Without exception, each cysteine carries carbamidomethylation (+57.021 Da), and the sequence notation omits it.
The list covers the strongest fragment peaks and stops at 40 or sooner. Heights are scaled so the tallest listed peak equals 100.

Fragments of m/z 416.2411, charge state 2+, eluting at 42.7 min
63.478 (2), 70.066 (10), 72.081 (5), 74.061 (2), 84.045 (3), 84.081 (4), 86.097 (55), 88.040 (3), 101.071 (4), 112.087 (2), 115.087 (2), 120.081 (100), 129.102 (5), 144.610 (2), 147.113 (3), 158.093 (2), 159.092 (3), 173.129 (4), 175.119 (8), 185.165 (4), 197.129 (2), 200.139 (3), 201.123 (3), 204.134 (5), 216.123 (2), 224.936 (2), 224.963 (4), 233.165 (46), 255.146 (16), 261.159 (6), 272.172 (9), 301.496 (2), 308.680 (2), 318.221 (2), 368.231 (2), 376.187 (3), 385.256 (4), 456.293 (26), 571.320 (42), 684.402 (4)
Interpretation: FLDALPR
Confidence: very high
PTMs: none
Elemental formula: C39H62N10O10
Theoretical neutral mass: 830.4650 Da
Matched intensity: 83%
Bonds covered: 6 of 6
Marked peaks:
ion	m/z
immonium P	70.066
immonium L/I	86.097
immonium D	88.040
immonium R-NH3	112.087
immonium F	120.081
y1-NH3	158.093
y1	175.119
a2	233.165
y2-NH3	255.146
b2	261.159
y2	272.172
y3-NH3	368.231
b3	376.187
y3	385.256
y4	456.293
y5	571.320
y6	684.402

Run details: Source species: Streptomyces peucetius subsp. caesius. Protein cleavage by trypsin. Instrument: Q Exactive HF, HCD.